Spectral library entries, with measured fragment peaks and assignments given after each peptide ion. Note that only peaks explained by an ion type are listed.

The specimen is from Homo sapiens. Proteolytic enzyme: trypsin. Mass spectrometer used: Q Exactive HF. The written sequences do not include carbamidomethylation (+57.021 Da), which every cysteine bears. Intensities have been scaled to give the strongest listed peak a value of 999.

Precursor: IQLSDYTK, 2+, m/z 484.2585
101.071 31 Q immonium
129.102 402 y1-H2O+
130.086 179 y1-NH3+
136.076 324 Y immonium
147.113 386 y1+
201.123 52 int LS
203.064 38 int SD
214.155 121 a2+
225.123 426 b2-NH3+
230.150 139 y2-H2O+
242.150 620 b2+
247.107 30 int YT-H2O
248.160 652 y2+
251.102 105 int DY-CO
265.117 42 int YT
279.098 30 int DY
298.140 198 y5-H2O++
316.151 303 int LSD
362.134 30 int DYT-H2O
366.128 130 int SDY
380.146 114 int DYT
393.214 66 y3-H2O+
411.224 527 y3+
418.709 257 y7-H2O++
444.208 41 int QLSD
467.178 106 int SDYT
479.216 39 int LSDY
508.242 35 y4-H2O+
526.250 235 y4+
595.268 40 y5-H2O+
613.282 598 y5+
708.354 109 y6-H2O+
726.366 999 y6+
836.417 106 y7-H2O+
837.400 530 y7-NH3+
854.419 179 y7+
Posterior probability: 0.99